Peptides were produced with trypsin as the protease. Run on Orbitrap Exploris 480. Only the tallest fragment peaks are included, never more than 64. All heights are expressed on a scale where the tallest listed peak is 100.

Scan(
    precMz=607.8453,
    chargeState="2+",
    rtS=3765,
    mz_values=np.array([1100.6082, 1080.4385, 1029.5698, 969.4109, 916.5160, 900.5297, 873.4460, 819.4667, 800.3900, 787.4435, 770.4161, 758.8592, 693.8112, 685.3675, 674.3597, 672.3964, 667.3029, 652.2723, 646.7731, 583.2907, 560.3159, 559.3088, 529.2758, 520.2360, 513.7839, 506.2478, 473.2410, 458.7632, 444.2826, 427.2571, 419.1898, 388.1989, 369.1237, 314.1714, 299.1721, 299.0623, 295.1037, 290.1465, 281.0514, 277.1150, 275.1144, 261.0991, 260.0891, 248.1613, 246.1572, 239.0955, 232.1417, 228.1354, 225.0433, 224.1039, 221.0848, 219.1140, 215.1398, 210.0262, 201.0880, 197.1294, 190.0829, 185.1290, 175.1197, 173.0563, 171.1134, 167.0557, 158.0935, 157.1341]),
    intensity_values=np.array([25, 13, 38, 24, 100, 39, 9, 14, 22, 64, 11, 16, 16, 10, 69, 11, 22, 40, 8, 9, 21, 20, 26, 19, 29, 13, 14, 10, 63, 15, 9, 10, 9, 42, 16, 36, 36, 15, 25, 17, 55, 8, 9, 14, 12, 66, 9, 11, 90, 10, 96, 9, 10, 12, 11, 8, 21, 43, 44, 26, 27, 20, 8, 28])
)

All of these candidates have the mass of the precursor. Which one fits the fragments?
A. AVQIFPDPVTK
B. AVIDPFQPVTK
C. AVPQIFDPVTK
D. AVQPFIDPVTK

D, AVQPFIDPVTK. The counts of b and y ions that match are 7 for A, 3 for B, 5 for C and 9 for D.

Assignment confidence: strong
Identified fragments: 916.5160 is y_8; 444.2826 is y_4; 513.7839 is y_9-18^2; 171.1134 is b_2; 559.3088 is y_5; 299.1721 is b_3; 427.2571 is y_4-17; 248.1613 is y_2; 819.4667 is y_7; 672.3964 is y_6; 458.7632 is y_8^2
Apparently also in the isolation window: IAELLNSQLGR [z=2] - 175.1197 is y_1; 185.1290 is b_2; 232.1417 is y_2; 314.1714 is b_3; 560.3159 is y_5; 674.3597 is y_6; 787.4435 is y_7; 900.5297 is y_8; 1029.5698 is y_9; 1100.6082 is y_10